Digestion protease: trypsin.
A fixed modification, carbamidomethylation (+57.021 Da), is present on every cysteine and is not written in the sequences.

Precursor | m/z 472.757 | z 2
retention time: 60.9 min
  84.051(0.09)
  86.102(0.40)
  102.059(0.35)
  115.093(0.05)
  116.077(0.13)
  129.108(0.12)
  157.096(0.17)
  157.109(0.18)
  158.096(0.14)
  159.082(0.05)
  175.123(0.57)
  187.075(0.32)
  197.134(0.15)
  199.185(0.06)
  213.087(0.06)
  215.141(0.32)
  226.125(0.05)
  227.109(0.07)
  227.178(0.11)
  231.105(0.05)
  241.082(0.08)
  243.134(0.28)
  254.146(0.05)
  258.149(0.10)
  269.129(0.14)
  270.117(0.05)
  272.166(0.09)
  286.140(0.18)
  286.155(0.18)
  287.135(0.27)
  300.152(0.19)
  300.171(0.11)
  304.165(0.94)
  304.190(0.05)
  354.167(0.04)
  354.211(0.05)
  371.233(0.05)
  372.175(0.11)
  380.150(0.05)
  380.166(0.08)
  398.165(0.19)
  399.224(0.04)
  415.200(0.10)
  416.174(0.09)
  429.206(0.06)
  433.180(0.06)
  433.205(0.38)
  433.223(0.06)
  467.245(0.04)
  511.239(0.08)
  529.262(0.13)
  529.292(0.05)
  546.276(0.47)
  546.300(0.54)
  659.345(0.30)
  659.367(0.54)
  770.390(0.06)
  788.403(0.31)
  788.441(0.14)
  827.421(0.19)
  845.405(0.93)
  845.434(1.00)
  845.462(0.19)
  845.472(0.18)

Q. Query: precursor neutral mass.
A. 943.499 Da [(m/z − 1.00728) × 2].

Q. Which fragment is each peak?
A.
- 845.434: y7
- 304.165: y2
- 659.367: y5
- 433.205: y3
- 788.403: y6
- 287.135: y2-NH3
- 300.152: internal-GEI
- 827.421: y7-H2O
- 286.140: b3
- 286.155: y2-H2O
- 157.109: y1-H2O
- 157.096: b2
- 529.262: y4-NH3
- 372.175: internal-LEE
- 258.149: a3
- 415.200: y3-H2O
- 416.174: y3-NH3
- 770.390: b7
- 354.167: internal-LEE-H2O
- 399.224: b4

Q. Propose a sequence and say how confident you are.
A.
- VGEILEER	0.99

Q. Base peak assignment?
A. m/z: 845.434 | Ion: y7 | Description: the last 7 residues (GEILEER), charge 1+

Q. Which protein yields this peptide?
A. Oxygen-insensitive NADPH nitroreductase (rdxA, Q9ZKP7, Helicobacter pylori), residues 169 to 176.

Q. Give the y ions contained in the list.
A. y2, y3, y5, y6 and y7.